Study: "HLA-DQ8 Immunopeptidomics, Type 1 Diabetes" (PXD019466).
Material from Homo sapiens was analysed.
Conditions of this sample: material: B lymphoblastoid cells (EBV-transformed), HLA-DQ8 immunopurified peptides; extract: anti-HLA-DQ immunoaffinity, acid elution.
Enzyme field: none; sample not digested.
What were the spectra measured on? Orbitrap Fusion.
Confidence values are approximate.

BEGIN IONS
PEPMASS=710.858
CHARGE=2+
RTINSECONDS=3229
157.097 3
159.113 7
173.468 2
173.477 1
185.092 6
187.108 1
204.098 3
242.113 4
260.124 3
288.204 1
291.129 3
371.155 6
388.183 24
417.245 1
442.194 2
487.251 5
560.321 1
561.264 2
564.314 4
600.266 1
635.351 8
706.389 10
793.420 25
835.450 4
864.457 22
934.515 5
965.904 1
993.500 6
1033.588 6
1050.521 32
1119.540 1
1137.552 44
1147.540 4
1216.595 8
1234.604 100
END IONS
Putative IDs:
- SVPSGEASAAFERL, 99%
PTMs: none
Molecular formula: C61H97N17O22
Explained intensity: 82%
Bonds covered: 11 of 13
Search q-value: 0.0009
Species: Homo sapiens
Precursor neutral mass: 1419.701 Da
Stretches of unproven order: S1-V2, R13-L14
Fragment ions: internal-PS-CO 157.097; a2 159.113; internal-PS 185.092; b2 187.108; internal-PSG 242.113; y2 288.204; internal-PSGE 371.155; y3 417.245; internal-PSGEA 442.194; y4 564.314; y5 635.351; y6 706.389; y7 793.420; y8 864.457; y9 993.500; y10 1050.521; y11-H2O 1119.540; y11 1137.552; y12-H2O 1216.595; y12 1234.604